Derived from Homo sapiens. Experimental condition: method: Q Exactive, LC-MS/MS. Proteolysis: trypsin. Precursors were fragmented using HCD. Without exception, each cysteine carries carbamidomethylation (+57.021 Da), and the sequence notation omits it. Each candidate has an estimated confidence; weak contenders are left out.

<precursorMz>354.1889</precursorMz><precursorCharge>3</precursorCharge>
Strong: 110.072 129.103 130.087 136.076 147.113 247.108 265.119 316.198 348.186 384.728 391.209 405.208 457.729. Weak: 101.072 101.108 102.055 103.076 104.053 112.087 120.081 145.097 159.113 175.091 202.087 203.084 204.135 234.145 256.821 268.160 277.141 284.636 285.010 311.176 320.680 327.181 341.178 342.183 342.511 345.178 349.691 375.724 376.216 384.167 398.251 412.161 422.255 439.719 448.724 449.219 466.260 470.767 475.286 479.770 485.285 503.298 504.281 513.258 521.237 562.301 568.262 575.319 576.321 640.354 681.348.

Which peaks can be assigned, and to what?
y1 +K = 147.113, y2 +S = 234.145, y4 +LQ = 475.286, y5²⁺ +R = 316.198, y6²⁺ +H = 384.728, y6³⁺ = 256.821, y7²⁺ +Y = 466.260, y7³⁺ = 311.176, b7²⁺ = 457.729, y1-H2O = 129.103, y1-NH3 = 130.087, y3-NH3 = 345.178, y6-H2O²⁺ = 375.724, y6-NH3²⁺ = 376.216, b3-H2O = 412.161, b4-H2O = 568.262, b4-H2O²⁺ = 284.636, b5-H2O = 681.348, b5-H2O²⁺ = 341.178, b6-H2O²⁺ = 405.208, b7-H2O²⁺ = 448.724, b7-NH3²⁺ = 449.219, a1 = 102.055, a2 = 265.119, precursor-H2O³⁺ = 348.186, internal RLQ = 398.251, internal RLQS = 485.285, immonium Q = 101.072, immonium K = 101.108, immonium H = 110.072, immonium R-NH3 = 112.087, immonium Y = 136.076

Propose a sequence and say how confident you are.
EYHRLQSK
Estimated probability: 0.99